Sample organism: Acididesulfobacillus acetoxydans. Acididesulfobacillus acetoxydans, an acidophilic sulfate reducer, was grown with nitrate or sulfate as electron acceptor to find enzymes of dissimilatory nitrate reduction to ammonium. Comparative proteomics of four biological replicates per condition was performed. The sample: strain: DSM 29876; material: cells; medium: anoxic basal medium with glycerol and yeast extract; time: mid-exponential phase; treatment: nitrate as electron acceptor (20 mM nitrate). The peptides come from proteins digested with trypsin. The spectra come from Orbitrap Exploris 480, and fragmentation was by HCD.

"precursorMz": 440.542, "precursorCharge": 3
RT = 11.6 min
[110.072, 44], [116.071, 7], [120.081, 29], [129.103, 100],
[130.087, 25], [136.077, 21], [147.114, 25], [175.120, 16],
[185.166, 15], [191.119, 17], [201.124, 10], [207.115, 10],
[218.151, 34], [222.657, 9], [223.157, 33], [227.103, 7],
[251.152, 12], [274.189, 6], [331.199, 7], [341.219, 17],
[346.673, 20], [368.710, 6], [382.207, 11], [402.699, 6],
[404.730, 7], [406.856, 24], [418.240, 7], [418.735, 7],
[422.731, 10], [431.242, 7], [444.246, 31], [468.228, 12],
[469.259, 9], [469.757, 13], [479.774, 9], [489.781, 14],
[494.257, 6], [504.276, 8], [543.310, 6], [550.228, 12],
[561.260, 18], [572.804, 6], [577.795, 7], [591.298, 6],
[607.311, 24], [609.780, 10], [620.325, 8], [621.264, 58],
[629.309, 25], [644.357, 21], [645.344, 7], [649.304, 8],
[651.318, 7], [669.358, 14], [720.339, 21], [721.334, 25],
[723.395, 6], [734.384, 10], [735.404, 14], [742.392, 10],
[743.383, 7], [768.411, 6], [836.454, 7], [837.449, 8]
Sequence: TPDAHFM(+15.99)TEVR (secure)
PTMs: oxidation on M7 | Formula: C56H86N16O19S | Theoretical neutral mass: 1318.5976 Da | Cleavages seen: 7 of 10 | Measured neutral mass: 1318.604 Da | Order taken from the database: D3-A4, H5-F6, T8-E9
Peak labels:
[110.072, 44] [Imm-H], [116.071, 7] [n/a], [120.081, 29] [Imm-F], [129.103, 100] [n/a],
[130.087, 25] [n/a], [136.077, 21] [n/a], [147.114, 25] [n/a], [175.120, 16] [y1],
[185.166, 15] [n/a], [191.119, 17] [n/a], [201.124, 10] [n/a], [207.115, 10] [n/a],
[218.151, 34] [n/a], [222.657, 9] [n/a], [223.157, 33] [n/a], [227.103, 7] [n/a],
[251.152, 12] [n/a], [274.189, 6] [y2], [331.199, 7] [n/a], [341.219, 17] [n/a],
[346.673, 20] [n/a], [368.710, 6] [n/a], [382.207, 11] [n/a], [402.699, 6] [n/a],
[404.730, 7] [n/a], [406.856, 24] [n/a], [418.240, 7] [n/a], [418.735, 7] [n/a],
[422.731, 10] [n/a], [431.242, 7] [n/a], [444.246, 31] [n/a], [468.228, 12] [y7 2+],
[469.259, 9] [n/a], [469.757, 13] [n/a], [479.774, 9] [n/a], [489.781, 14] [n/a],
[494.257, 6] [n/a], [504.276, 8] [y4], [543.310, 6] [n/a], [550.228, 12] [n/a],
[561.260, 18] [y9 2+], [572.804, 6] [n/a], [577.795, 7] [n/a], [591.298, 6] [n/a],
[607.311, 24] [n/a], [609.780, 10] [y10 2+], [620.325, 8] [n/a], [621.264, 58] [n/a],
[629.309, 25] [n/a], [644.357, 21] [n/a], [645.344, 7] [n/a], [649.304, 8] [n/a],
[651.318, 7] [y5], [669.358, 14] [n/a], [720.339, 21] [n/a], [721.334, 25] [n/a],
[723.395, 6] [n/a], [734.384, 10] [y6-CH4SO], [735.404, 14] [n/a], [742.392, 10] [n/a],
[743.383, 7] [n/a], [768.411, 6] [n/a], [836.454, 7] [n/a], [837.449, 8] [n/a]
Further peaks fit a co-eluting peptide: AYRDDVVTTKYPEAK, 4+, precursor 439.73. Ions: 147.114: y1 | 218.151: y2 | 444.246: y4 | 607.311: y5 | 621.264: b5 | 720.339: b6 | 735.404: y6 | 836.454: y7